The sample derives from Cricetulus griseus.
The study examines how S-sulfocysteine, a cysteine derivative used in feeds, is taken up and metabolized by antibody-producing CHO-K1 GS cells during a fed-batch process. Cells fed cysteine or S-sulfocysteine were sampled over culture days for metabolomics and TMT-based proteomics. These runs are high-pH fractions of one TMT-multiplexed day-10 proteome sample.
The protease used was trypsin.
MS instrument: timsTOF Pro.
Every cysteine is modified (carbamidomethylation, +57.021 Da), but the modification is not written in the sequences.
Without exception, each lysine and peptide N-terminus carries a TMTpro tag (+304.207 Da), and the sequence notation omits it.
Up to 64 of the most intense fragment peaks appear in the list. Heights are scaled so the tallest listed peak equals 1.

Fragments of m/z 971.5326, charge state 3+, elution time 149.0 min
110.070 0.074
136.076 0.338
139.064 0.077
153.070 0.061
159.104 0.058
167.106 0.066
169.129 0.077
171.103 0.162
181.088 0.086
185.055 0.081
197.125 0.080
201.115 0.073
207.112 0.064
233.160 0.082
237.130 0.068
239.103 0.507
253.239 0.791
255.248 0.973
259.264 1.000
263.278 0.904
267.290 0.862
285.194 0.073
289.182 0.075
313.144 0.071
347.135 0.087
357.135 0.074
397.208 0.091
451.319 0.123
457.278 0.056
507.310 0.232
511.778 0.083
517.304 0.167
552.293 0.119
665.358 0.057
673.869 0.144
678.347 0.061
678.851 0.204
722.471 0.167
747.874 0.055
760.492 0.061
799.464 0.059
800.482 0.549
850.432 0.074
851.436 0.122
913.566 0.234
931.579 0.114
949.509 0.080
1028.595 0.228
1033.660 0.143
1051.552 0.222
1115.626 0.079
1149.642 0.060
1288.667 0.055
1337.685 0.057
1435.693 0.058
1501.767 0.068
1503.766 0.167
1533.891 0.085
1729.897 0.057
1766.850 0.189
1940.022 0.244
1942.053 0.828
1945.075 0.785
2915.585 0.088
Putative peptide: CALNSVTADSEINSLPTISALK - moderate
Interpreted peaks: b14 = 1766.850, y4 = 722.471, y7 = 1033.660, y1 = 451.319, b6 = 949.509, b5 = 850.432